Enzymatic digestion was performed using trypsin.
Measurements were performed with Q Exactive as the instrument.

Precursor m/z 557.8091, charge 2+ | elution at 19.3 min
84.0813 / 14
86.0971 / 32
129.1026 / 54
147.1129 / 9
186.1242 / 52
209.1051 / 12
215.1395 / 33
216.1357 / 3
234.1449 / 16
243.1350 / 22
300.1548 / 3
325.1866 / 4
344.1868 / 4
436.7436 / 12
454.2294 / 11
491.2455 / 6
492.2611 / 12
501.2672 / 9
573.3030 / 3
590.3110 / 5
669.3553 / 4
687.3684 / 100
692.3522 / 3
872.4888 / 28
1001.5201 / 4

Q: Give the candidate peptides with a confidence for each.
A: LEGKPVQESK - 99%

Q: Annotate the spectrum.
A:
84.0813 imm K-NH3
86.0971 imm L/I
129.1026 y1-H2O
147.1129 y1
186.1242 internal GK
215.1395 a2
216.1357 y2-H2O
234.1449 y2
243.1350 b2
300.1548 b3
325.1866 internal PVQ
344.1868 y6++
436.7436 y8++
454.2294 internal PVQE
491.2455 y4
492.2611 y9-H2O++
501.2672 y9++
590.3110 y5
669.3553 y6-H2O
687.3684 y6
872.4888 y8
1001.5201 y9

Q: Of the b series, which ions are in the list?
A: b2 and b3.

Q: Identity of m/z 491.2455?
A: m/z 491.2455, ion y4, the last 4 residues (QESK), charge 1+.